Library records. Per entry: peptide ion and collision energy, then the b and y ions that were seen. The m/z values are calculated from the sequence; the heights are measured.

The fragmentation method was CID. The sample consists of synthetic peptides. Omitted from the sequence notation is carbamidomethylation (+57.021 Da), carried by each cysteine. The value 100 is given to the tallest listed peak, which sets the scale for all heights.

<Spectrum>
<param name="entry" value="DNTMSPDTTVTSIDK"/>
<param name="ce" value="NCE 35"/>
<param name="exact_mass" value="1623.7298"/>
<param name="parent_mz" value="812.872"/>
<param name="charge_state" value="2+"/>
<msms>
<peak mz="230.077" intensity="2" assignment="b2"/>
<peak mz="262.140" intensity="3" assignment="y2"/>
<peak mz="331.125" intensity="10" assignment="b3"/>
<peak mz="375.224" intensity="2" assignment="y3"/>
<peak mz="382.213" intensity="2" assignment="y7(2+)"/>
<peak mz="462.165" intensity="12" assignment="b4"/>
<peak mz="549.197" intensity="17" assignment="b5"/>
<peak mz="563.304" intensity="15" assignment="y5"/>
<peak mz="647.813" intensity="1" assignment="y12(2+)"/>
<peak mz="662.372" intensity="4" assignment="y6"/>
<peak mz="698.337" intensity="11" assignment="y13(2+)"/>
<peak mz="755.359" intensity="1" assignment="y14(2+)"/>
<peak mz="761.277" intensity="2" assignment="b7"/>
<peak mz="763.420" intensity="6" assignment="y7"/>
<peak mz="862.325" intensity="2" assignment="b8"/>
<peak mz="864.467" intensity="3" assignment="y8"/>
<peak mz="963.372" intensity="1" assignment="b9"/>
<peak mz="979.494" intensity="2" assignment="y9"/>
<peak mz="1062.441" intensity="5" assignment="b10"/>
<peak mz="1076.547" intensity="100" assignment="y10"/>
<peak mz="1163.489" intensity="79" assignment="b11"/>
<peak mz="1250.521" intensity="1" assignment="b12"/>
<peak mz="1294.620" intensity="12" assignment="y12"/>
<peak mz="1363.605" intensity="2" assignment="b13"/>
<peak mz="1395.667" intensity="3" assignment="y13"/>
<peak mz="1478.631" intensity="1" assignment="b14"/>
</msms>
</Spectrum>

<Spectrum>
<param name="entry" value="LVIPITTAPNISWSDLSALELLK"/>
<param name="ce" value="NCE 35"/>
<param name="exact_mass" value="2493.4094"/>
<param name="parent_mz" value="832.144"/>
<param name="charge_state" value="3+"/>
<msms>
<peak mz="260.197" intensity="6" assignment="y2"/>
<peak mz="326.244" intensity="21" assignment="b3"/>
<peak mz="373.281" intensity="9" assignment="y3"/>
<peak mz="423.297" intensity="4" assignment="b4"/>
<peak mz="443.784" intensity="6" assignment="y8(2+)"/>
<peak mz="501.298" intensity="4" assignment="y9(2+)"/>
<peak mz="502.324" intensity="55" assignment="y4"/>
<peak mz="536.381" intensity="13" assignment="b5"/>
<peak mz="544.814" intensity="4" assignment="y10(2+)"/>
<peak mz="615.408" intensity="36" assignment="y5"/>
<peak mz="637.428" intensity="13" assignment="b6"/>
<peak mz="681.369" intensity="19" assignment="y12(2+)"/>
<peak mz="686.445" intensity="74" assignment="y6"/>
<peak mz="738.476" intensity="23" assignment="b7"/>
<peak mz="773.477" intensity="100" assignment="y7"/>
<peak mz="794.933" intensity="19" assignment="y14(2+)"/>
<peak mz="809.513" intensity="28" assignment="b8"/>
<peak mz="843.459" intensity="32" assignment="y15(2+)"/>
<peak mz="878.978" intensity="19" assignment="y16(2+)"/>
<peak mz="886.561" intensity="36" assignment="y8"/>
<peak mz="906.566" intensity="4" assignment="b9"/>
<peak mz="929.501" intensity="6" assignment="y17(2+)"/>
<peak mz="980.025" intensity="23" assignment="y18(2+)"/>
<peak mz="1001.588" intensity="45" assignment="y9"/>
<peak mz="1020.609" intensity="6" assignment="b10"/>
<peak mz="1085.094" intensity="57" assignment="y20(2+)"/>
<peak mz="1088.620" intensity="96" assignment="y10"/>
<peak mz="1133.693" intensity="15" assignment="b11"/>
<peak mz="1141.636" intensity="9" assignment="y21(2+)"/>
<peak mz="1220.725" intensity="6" assignment="b12"/>
<peak mz="1274.699" intensity="13" assignment="y11"/>
<peak mz="1361.731" intensity="11" assignment="y12"/>
<peak mz="1474.815" intensity="6" assignment="y13"/>
</msms>
</Spectrum>

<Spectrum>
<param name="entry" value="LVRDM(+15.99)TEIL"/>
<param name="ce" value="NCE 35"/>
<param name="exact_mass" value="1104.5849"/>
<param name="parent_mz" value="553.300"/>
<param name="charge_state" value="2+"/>
<msms>
<peak mz="213.160" intensity="1" assignment="b2"/>
<peak mz="245.186" intensity="10" assignment="y2"/>
<peak mz="369.261" intensity="4" assignment="b3"/>
<peak mz="431.210" intensity="17" assignment="b7(2+)"/>
<peak mz="447.223" intensity="3" assignment="y7(2+)"/>
<peak mz="475.276" intensity="2" assignment="y4"/>
<peak mz="484.288" intensity="2" assignment="b4"/>
<peak mz="487.752" intensity="100" assignment="b8(2+)"/>
<peak mz="496.758" intensity="2" assignment="y8(2+)"/>
<peak mz="631.323" intensity="3" assignment="b5"/>
<peak mz="732.371" intensity="4" assignment="b6"/>
<peak mz="737.339" intensity="1" assignment="y6"/>
<peak mz="861.413" intensity="50" assignment="b7"/>
<peak mz="893.440" intensity="5" assignment="y7"/>
<peak mz="974.498" intensity="15" assignment="b8"/>
</msms>
</Spectrum>

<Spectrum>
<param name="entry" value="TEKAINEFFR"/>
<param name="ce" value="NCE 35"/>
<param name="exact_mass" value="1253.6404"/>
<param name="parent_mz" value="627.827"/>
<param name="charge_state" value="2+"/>
<msms>
<peak mz="231.098" intensity="6" assignment="b2"/>
<peak mz="272.160" intensity="2" assignment="b5(2+)"/>
<peak mz="322.187" intensity="11" assignment="y2"/>
<peak mz="329.182" intensity="2" assignment="b6(2+)"/>
<peak mz="356.674" intensity="5" assignment="y5(2+)"/>
<peak mz="359.193" intensity="9" assignment="b3"/>
<peak mz="393.703" intensity="4" assignment="b7(2+)"/>
<peak mz="413.216" intensity="10" assignment="y6(2+)"/>
<peak mz="430.230" intensity="10" assignment="b4"/>
<peak mz="448.735" intensity="4" assignment="y7(2+)"/>
<peak mz="467.237" intensity="2" assignment="b8(2+)"/>
<peak mz="469.256" intensity="41" assignment="y3"/>
<peak mz="512.782" intensity="5" assignment="y8(2+)"/>
<peak mz="540.772" intensity="6" assignment="b9(2+)"/>
<peak mz="543.314" intensity="34" assignment="b5"/>
<peak mz="577.304" intensity="7" assignment="y9(2+)"/>
<peak mz="598.298" intensity="35" assignment="y4"/>
<peak mz="657.357" intensity="6" assignment="b6"/>
<peak mz="712.341" intensity="100" assignment="y5"/>
<peak mz="786.399" intensity="21" assignment="b7"/>
<peak mz="825.425" intensity="64" assignment="y6"/>
<peak mz="896.462" intensity="86" assignment="y7"/>
<peak mz="933.468" intensity="8" assignment="b8"/>
<peak mz="1024.557" intensity="1" assignment="y8"/>
<peak mz="1080.536" intensity="10" assignment="b9"/>
</msms>
</Spectrum>